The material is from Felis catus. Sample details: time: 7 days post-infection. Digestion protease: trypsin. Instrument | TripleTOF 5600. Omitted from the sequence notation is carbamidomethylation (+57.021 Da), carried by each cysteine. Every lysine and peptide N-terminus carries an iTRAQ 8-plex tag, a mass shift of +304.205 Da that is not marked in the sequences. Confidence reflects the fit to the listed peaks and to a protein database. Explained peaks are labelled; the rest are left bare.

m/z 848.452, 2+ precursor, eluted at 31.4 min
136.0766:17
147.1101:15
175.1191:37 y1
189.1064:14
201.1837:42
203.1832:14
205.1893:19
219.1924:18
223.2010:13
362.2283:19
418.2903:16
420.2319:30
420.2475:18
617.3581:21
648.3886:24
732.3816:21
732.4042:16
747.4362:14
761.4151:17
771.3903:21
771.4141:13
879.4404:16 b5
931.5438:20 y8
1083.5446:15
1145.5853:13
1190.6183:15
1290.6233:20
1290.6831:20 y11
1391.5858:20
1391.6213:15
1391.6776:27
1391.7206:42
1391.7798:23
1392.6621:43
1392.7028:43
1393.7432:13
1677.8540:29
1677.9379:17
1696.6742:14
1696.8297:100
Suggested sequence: TTEENPIFVVSR
How sure: 70%
Runners-up: none found
Measured neutral mass: 1694.889 Da